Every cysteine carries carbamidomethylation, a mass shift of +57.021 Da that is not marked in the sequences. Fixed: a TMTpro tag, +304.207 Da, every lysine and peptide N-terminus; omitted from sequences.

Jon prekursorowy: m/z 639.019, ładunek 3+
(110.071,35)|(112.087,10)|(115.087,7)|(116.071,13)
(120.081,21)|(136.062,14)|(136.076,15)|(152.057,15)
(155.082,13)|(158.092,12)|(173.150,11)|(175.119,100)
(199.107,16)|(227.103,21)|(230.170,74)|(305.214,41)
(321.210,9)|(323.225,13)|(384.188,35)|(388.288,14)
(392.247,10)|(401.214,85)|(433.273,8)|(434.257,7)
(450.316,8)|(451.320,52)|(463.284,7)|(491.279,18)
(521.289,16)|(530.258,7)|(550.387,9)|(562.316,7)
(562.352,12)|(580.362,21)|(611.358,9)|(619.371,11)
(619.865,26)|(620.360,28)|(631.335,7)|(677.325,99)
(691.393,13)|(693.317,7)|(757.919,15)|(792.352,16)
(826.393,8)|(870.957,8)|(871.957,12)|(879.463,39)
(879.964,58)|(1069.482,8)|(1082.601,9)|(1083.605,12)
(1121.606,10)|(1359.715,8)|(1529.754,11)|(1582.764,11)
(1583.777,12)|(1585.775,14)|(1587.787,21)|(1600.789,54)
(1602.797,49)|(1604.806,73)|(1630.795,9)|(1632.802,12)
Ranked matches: {"SEVAKDFEPER": "99%"}
PTMs: only the fixed ones; Formula: C72[13C]14H137N17[15N]4O27; Theoretical neutral mass: 1914.0344 Da; Bond coverage: 9 of 10; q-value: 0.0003; Protein: Mitochondrial proton/calcium exchanger protein (LETM1, O95202); Residues whose order the peaks leave open: P9-E10
Fragment ions: 112.087 (imm(R-NH3)), 120.081 (imm(F)), 158.092 (y1-NH3+), 175.119 (y1+), 305.214 (intact tag), 384.188 (y3-NH3+), 392.247 (b1+), 401.214 (y3+), 521.289 (b2+), 530.258 (y4+), 562.352 (b5++), 611.358 (b6-NH3++), 619.371 (AKD internal), 619.865 (b6++), 620.360 (b3+), 677.325 (y5+), 691.393 (b4+), 757.919 (b8++), 792.352 (y6+)

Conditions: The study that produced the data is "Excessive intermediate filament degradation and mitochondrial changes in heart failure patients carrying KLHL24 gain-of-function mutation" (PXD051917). In terms of species, the sample is from Homo sapiens. Peptides were generated by digestion with trypsin. Acquired on Orbitrap Exploris 480 with HCD.